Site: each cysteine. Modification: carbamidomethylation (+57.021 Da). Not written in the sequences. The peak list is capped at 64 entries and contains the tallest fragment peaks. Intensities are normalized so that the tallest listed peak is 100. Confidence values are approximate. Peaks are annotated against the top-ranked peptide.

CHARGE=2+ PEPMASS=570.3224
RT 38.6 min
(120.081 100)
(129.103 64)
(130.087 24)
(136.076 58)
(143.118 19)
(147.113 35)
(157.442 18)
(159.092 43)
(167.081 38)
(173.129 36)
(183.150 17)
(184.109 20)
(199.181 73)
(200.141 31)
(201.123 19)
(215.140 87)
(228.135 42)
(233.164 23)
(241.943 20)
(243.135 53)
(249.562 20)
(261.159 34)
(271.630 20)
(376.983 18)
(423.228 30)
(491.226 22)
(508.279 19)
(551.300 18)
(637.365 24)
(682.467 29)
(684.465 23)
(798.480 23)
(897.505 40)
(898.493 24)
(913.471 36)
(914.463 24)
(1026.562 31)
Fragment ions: {"147.113": "y1+ +K", "423.228": "y3+ +FE", "637.365": "y5+ +LT", "897.505": "y7+ +FI", "1026.562": "y8+ +E", "243.135": "b2+ +IE", "129.103": "y1-H2O+", "130.087": "y1-NH3+", "215.140": "a2+", "120.081": "immonium F"}
Shortlist:
1. IEFILTFEK, probability 98%
Mods: none | Explained intensity: 39% | Cleavages seen: 5 of 8 | Order not shown by the fragments: F3-I4, L5-T6, F7-E8

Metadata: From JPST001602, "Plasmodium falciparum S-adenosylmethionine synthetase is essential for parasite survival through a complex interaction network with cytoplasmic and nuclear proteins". For digestion, trypsin was used. Precursor fragmentation: HCD.